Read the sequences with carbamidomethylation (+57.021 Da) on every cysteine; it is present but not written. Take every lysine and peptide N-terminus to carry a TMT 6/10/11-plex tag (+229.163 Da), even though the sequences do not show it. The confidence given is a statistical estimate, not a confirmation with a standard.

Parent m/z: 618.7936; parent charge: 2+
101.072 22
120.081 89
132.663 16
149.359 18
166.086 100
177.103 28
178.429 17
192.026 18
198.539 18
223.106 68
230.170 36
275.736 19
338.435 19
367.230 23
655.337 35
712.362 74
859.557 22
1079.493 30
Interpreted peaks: 166.086 = y(1)+, 120.081 = F immonium, 712.362 = b(6)+, 223.106 = y(2)+, 230.170 = whole tag, 655.337 = b(5)+, 367.230 = b(1)+, 101.072 = Q immonium
Top hit: HGSGSGQSSGF
Estimated confidence: 99%
Modified residues: only the fixed ones
Molecular formula: C48[13C]4H78N15[15N]O19
Theoretical neutral mass: 1235.5734 Da
Intensity explained: 69%
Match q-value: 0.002
Peptide ends: one end was not made by the enzyme

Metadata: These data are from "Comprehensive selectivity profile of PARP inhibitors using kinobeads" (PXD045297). Organism: Homo sapiens. The sample: material: lysate mix of HEK293, K-562, HepG2 cells and placenta; method: kinobeads pull-down, TMT labelled. Protease: trypsin.